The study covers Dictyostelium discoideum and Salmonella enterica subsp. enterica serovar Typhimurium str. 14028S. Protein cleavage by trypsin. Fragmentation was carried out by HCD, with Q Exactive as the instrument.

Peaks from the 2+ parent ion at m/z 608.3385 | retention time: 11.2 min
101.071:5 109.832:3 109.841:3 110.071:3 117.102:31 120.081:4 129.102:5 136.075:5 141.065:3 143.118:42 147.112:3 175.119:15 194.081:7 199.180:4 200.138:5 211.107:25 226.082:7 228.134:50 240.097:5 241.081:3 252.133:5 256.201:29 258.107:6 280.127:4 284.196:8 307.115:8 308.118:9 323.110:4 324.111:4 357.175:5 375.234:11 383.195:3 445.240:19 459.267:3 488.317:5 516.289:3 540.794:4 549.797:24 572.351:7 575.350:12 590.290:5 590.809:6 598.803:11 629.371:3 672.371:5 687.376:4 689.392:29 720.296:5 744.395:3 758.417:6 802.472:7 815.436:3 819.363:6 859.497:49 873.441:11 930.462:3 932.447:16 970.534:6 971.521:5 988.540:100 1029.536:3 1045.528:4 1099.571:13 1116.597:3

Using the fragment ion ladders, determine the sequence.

Precursor m/z 608.3385, charge 2+, neutral mass 1214.662 Da.

Beginning at water plus a proton (19.018), read the y ions from the C-terminus:
y1 175.119: +156.101 = R
y3 375.234: +200.115 = a mass that would fit L/I + S, or T + V
y4 488.317: +113.083 = L/I
y5 575.350: +87.033 = S
y6 689.392: +114.042 = N
y7 802.472: +113.080 = L/I
y8 859.497: +57.025 = G
y9 988.540: +129.043 = E
y10 1116.597: +128.057 = Q
MH+ exceeds the last y ion by 99.07, corresponding to V

We read the b series from the N-terminus, starting from a proton (1.007):
b2 228.134: +227.127 = a mass that would fit A + R, or L/I + N, or Q + V
b3 357.175: +129.041 = E

Result: VQEGLNSL[gap 200.115]R, incomplete where a mass is shown. I and L are not distinguished.

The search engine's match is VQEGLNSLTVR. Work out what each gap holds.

200.115 Da is TV, whose residues add up to 200.116.
Its calculated mass is 1214.662 Da, and the precursor gives 1214.662.

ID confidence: firm
Fragment matches: y1 175.119, y3 375.234, y4 488.317, y5 575.350, y6 689.392, y7 802.472, y8 859.497, y9 988.540, y10 1116.597, b2 228.134, b3 357.175, y6-NH3 672.371, y9-H2O 970.534, y9-NH3 971.521, y10-NH3 1099.571, y10-H2O++ 549.797, b2-NH3 211.107, a2 200.138, internal-QE-H2O 240.097, internal-QE 258.107, imm(Q) 101.071